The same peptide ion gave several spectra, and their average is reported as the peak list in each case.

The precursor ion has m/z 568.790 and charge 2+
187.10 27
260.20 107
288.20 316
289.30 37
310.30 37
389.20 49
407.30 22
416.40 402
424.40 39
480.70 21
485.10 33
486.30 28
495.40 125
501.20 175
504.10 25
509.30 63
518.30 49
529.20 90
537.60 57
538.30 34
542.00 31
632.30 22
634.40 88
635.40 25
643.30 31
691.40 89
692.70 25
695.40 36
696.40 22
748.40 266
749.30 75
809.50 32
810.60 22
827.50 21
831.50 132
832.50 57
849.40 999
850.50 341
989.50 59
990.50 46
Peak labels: 260.20 -> a2 | 288.20 -> b2 | 310.30 -> y2 | 389.20 -> b3 | 407.30 -> y3-NH3 | 416.40 -> y8-H2O++ | 424.40 -> y3 | 518.30 -> y9++ | 634.40 -> y5 | 635.40 -> y5 M+1 | 691.40 -> y6 | 695.40 -> b7-H2O | 748.40 -> y7 | 749.30 -> y7 M+1 | 809.50 -> b8-H2O | 827.50 -> b8 | 831.50 -> y8-H2O | 849.40 -> y8 | 850.50 -> y8 M+1 | 990.50 -> b9
Proposed sequence: TWTGGPLNYK - firm, 99%
Calculated mass: 1135.5662 Da | Cleavages seen: 8 of 9 | Source protein: Iron-sulfur cluster assembly protein SufB (sufB, P77522) | Taxon: Escherichia coli | Order not fixed by the main ion series: P6-L7

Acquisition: Sample organism: Escherichia coli. For these spectra the fragmentation method was CID. Expect fragment mass errors of up to 0.5 m/z.